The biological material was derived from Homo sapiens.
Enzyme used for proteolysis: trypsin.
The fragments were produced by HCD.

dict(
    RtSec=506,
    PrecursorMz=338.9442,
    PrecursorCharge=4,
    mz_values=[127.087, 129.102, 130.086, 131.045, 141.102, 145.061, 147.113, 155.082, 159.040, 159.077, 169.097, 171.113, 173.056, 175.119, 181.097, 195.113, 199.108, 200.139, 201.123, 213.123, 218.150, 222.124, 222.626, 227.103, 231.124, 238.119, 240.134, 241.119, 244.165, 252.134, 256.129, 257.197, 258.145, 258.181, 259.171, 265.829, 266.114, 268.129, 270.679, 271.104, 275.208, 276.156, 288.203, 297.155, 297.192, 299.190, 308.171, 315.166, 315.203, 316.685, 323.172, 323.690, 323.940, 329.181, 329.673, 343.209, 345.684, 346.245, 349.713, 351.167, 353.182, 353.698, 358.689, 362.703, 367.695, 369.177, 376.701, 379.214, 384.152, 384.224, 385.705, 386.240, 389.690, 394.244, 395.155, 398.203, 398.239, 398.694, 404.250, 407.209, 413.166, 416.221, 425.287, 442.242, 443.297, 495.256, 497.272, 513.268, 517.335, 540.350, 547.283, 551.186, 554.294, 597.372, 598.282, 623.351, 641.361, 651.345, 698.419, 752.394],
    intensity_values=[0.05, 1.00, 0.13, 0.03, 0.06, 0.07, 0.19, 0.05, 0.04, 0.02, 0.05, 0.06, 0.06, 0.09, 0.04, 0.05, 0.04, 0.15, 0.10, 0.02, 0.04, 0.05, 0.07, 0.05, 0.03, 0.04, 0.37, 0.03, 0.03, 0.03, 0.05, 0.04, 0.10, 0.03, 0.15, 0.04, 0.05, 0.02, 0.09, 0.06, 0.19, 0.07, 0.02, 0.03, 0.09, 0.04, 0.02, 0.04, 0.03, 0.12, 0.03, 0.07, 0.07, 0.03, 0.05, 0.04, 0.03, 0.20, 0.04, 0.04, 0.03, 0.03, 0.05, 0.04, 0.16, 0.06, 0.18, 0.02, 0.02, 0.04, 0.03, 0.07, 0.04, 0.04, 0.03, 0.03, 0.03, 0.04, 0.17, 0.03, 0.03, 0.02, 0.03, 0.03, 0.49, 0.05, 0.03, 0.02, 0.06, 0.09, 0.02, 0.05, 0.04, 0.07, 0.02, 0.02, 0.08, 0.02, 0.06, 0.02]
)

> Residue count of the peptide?
It has 12 residues.

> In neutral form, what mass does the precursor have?
Neutral mass = 4 × (m/z − 1.00728) = 1351.748 Da.

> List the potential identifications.
[Carbamyl]-EKEKPTGPPAKK
Probability: 0.98
Competing matches: none in contention

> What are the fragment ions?
129.102 y1-18, 130.086 y1-17, 145.061 a1, 147.113 y1, 173.056 b1, 238.119 internal-PTG-18, 252.134 internal-GPP, 256.129 internal-PTG, 257.197 y2-18, 258.181 y2-17, 265.829 y8^3+, 270.679 y5^2+, 275.208 y2, 297.192 internal-PAK, 299.190 y6^2+, 323.172 internal-GPPA, 346.245 y3, 349.713 y7^2+, 353.182 internal-PTGP, 384.224 internal-KPTG, 386.240 internal-KEK, 394.244 y11^3+, 398.203 b7-18^2+, 398.239 y8^2+, 398.694 b7-17^2+, 407.209 b7^2+, 413.166 b3-17, 425.287 y4-18, 443.297 y4, 495.256 b9-18^2+, 540.350 y5, 597.372 y6, 698.419 y7

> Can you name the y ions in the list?
y1, y2, y3, y4, y5, y6, y7, y8 and y11.

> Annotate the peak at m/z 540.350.
Peak at m/z 540.350, assigned y5: the last 5 residues (PPAKK), charge 1+.